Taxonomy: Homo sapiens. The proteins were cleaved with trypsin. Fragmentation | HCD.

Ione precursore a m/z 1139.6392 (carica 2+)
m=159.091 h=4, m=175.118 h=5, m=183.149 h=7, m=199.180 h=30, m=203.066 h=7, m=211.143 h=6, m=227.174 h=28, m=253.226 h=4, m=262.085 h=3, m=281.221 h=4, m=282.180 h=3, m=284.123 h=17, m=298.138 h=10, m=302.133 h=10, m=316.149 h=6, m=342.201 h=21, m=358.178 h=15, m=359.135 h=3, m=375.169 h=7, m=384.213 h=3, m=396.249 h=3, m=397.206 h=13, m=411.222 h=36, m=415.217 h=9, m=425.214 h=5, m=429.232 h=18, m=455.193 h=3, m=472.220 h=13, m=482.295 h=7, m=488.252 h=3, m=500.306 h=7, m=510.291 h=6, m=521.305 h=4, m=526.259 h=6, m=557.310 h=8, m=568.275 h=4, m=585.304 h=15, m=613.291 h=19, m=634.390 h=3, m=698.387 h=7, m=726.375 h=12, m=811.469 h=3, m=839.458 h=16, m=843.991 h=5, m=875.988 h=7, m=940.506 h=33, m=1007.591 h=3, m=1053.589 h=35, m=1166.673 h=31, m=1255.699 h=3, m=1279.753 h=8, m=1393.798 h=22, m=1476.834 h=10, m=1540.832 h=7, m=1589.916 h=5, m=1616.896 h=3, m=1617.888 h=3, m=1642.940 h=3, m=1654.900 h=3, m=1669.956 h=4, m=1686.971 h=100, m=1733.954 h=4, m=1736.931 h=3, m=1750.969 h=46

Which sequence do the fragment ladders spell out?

For the precursor at m/z 1139.6392 in charge state 2+, the neutral mass is 2277.264 Da.

Stepping through the y ions from the C-terminus, beginning from water plus a proton (19.018):
y1 175.118: +156.100 = R
y3 425.214: +250.096 = a mass that would fit S + Y
y4 526.259: +101.045 = T
y5 613.291: +87.032 = S
y6 726.375: +113.084 = L/I
y7 839.458: +113.083 = L/I
y8 940.506: +101.048 = T
y9 1053.589: +113.083 = L/I
y10 1166.673: +113.084 = L/I
y11 1279.753: +113.080 = L/I
y12 1393.798: +114.045 = N
y13 1540.832: +147.034 = M(+15.99)
y15 1750.969: +210.137 = a mass that would fit L/I + P
Last y ion to whole peptide (MH+): 527.30 = a gap, left open

The b series goes from the N-terminus, and its starting value is a proton (1.007):
b2 227.174: +226.167 = tentatively L/I + L/I
b3 342.201: +115.027 = D
b4 429.232: +87.031 = S

From b 429.232, y 1750.969 and the neutral mass: 99.08 = V

What the steps support is (226.167 Da)DSV(210.137 Da)M(ox)NLLLTLLST(250.096 Da)R; they leave the rest open. Leu and Ile weigh the same, so both are written L.

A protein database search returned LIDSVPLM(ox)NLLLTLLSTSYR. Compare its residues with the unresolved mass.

LI weighs 226.168, for the gap of 226.167.
PL weighs 210.137, for the gap of 210.137.
SY weighs 250.095, for the gap of 250.096.
The whole peptide comes to 2277.265 Da, against 2277.264 measured.

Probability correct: 0.99
Ion assignments:
- y1, 175.118
- internal PL-CO, 183.149
- a2, 199.180
- internal DS, 203.066
- internal PL, 211.143
- b2, 227.174
- internal M(ox)N, 262.085
- internal DSV-H2O, 284.123
- internal IDS-H2O, 298.138
- internal DSV, 302.133
- internal IDS, 316.149
- b3, 342.201
- internal PLM(ox), 358.178
- internal LM(ox)N, 375.169
- b4-H2O, 411.222
- internal IDSV, 415.217
- y3, 425.214
- b4, 429.232
- internal PLM(ox)N, 472.220
- internal LM(ox)NL, 488.252
- b5-H2O, 510.291
- y4, 526.259
- internal PLM(ox)NL, 585.304
- y5, 613.291
- internal PLM(ox)NLL, 698.387
- y6, 726.375
- y7, 839.458
- y15-CH4SO++, 843.991
- y15++, 875.988
- y8, 940.506
- y9, 1053.589
- y10, 1166.673
- y11, 1279.753
- y12, 1393.798
- y13-CH4SO, 1476.834
- y13, 1540.832
- y14-CH4SO, 1589.916
- y15-CH4SO, 1686.971
- y15-NH3, 1733.954
- y15, 1750.969